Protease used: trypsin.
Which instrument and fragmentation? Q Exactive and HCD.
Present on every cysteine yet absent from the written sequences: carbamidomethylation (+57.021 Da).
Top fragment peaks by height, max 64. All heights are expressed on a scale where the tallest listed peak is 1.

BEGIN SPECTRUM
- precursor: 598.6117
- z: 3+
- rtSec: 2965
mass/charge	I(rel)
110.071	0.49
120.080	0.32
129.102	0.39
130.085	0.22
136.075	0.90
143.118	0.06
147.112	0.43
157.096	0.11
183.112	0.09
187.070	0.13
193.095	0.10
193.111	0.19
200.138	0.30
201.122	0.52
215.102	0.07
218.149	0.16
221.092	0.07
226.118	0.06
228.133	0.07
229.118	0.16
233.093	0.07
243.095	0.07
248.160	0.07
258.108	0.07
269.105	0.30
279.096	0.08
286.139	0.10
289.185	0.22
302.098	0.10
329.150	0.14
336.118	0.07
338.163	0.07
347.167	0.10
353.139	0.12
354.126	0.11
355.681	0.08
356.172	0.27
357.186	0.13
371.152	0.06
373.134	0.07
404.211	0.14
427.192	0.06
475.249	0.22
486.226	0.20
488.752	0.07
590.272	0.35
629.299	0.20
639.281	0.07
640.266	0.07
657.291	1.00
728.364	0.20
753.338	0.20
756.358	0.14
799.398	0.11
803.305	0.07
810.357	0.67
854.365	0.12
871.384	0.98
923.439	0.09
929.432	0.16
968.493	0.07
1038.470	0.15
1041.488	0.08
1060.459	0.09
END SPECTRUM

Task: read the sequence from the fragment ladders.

The precursor, m/z 598.6117 with charge state 3+, has neutral mass 1792.813 Da.

y-ion ladder, read starting at the C-terminus, from H2O plus a proton (19.018):
y1 147.112: +128.094 = K
y2 218.149: +71.037 = A
y3 289.185: +71.036 = A
y4 404.211: +115.026 = D
y5 475.249: +71.038 = A
y6 590.272: +115.023 = D
y7 753.338: +163.066 = Y
y8 810.357: +57.019 = G
y9 923.439: +113.082 = L/I
y10 1038.470: +115.031 = D
From the final y ion to the whole peptide (MH+): 755.35 = residues left unassigned

b series, reading in from the N-terminus, initial value a proton (1.007):
b? 357.186: +356.179 = residues left unassigned
b? 486.226: +129.040 = E
b? 657.291: +171.065 = a gap consistent with G + N
b? 756.358: +99.067 = V
b? 871.384: +115.026 = D
b? 1041.488: +170.104 = a gap consistent with A + V, or G + L/I

Result: <gap 356.179>E<gap 171.065>VDLGYDADAAK, incomplete where a mass is shown. Any L could be I.

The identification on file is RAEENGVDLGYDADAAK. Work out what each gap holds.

356.179: RAE, 356.181 by calculation
171.065: NG, 171.064 by calculation
Its calculated mass is 1792.823 Da, and the precursor gives 1792.813.

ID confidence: 99%
Fragment ions:
129.102: y1-H2O
130.085: y1-NH3
136.075: imm(Y)
147.112: y1
157.096: int(GV)
187.070: int(DA)
193.095: int(GY-CO)
200.138: y2-H2O
201.122: y2-NH3
215.102: int(VD)
218.149: y2
221.092: int(GY)
229.118: int(DL)
258.108: int(ADA)
279.096: int(YD)
286.139: int(DLG)
289.185: y3
302.098: int(DAD)
329.150: b6(2+)
336.118: int(GYD)
357.186: b3
373.134: int(EEN)
404.211: y4
427.192: b8-H2O(2+)
475.249: y5
486.226: b4
590.272: y6
629.299: a6
639.281: b6-H2O
640.266: b6-NH3
657.291: b6
728.364: a7
753.338: y7
756.358: b7
810.357: y8
854.365: b8-NH3
871.384: b8
923.439: y9
1038.470: y10
1041.488: b10